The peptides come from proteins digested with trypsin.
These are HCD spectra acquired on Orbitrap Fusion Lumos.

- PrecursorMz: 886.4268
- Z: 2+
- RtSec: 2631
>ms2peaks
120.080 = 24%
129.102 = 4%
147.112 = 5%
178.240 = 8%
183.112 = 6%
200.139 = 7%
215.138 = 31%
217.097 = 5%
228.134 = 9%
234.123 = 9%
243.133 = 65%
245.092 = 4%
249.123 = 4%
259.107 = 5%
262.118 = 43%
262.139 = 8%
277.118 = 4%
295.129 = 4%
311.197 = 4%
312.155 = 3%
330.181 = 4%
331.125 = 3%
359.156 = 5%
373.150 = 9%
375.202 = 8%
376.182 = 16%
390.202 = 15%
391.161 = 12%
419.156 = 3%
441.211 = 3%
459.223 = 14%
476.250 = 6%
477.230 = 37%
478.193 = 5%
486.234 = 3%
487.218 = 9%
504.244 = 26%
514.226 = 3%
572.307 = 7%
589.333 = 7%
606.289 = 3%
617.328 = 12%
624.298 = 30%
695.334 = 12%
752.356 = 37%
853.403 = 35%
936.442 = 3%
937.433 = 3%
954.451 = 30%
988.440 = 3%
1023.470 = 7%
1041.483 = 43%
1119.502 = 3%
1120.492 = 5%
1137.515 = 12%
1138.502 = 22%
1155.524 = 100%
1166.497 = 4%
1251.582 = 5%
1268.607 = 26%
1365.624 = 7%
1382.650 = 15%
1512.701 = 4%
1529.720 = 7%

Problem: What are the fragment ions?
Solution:
m/z 147.112: y1 +K
m/z 262.139: y2 +D
m/z 376.182: y3 +N
m/z 477.230: y4 +T
m/z 624.298: y5 +F
m/z 695.334: y6 +A
m/z 752.356: y7 +G
m/z 853.403: y8 +T
m/z 954.451: y9 +T
m/z 1041.483: y10 +S
m/z 1155.524: y11 +N
m/z 1268.607: y12 +I
m/z 1382.650: y13 +N
m/z 1529.720: y14 +F
m/z 243.133: b2 +LE
m/z 390.202: b3 +F
m/z 504.244: b4 +N
m/z 617.328: b5 +I
m/z 129.102: y1-18
m/z 359.156: y3-17
m/z 459.223: y4-18
m/z 606.289: y5-18
m/z 936.442: y9-18
m/z 1023.470: y10-18
m/z 1137.515: y11-18
m/z 1138.502: y11-17
m/z 1251.582: y12-17
m/z 1365.624: y13-17
m/z 1512.701: y14-17
m/z 486.234: b4-18
m/z 487.218: b4-17
m/z 215.138: a2
m/z 476.250: a4
m/z 589.333: a5
m/z 200.139: internal-NI-28
m/z 228.134: internal-NI
m/z 234.123: internal-FN-28
m/z 249.123: internal-FT
m/z 259.107: internal-EF-18
m/z 262.118: internal-FN
m/z 277.118: internal-EF
m/z 331.125: internal-TND
m/z 373.150: internal-EFN-18
m/z 375.202: internal-FNI
m/z 391.161: internal-EFN
m/z 478.193: internal-FTND
m/z 120.080: immonium F

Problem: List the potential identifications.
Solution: {"LEFNINSTTGAFTNDK": "confident"}

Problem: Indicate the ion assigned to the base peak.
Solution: The ion y11 accounts for m/z 1155.524: the last 11 residues (NSTTGAFTNDK), charge 1+.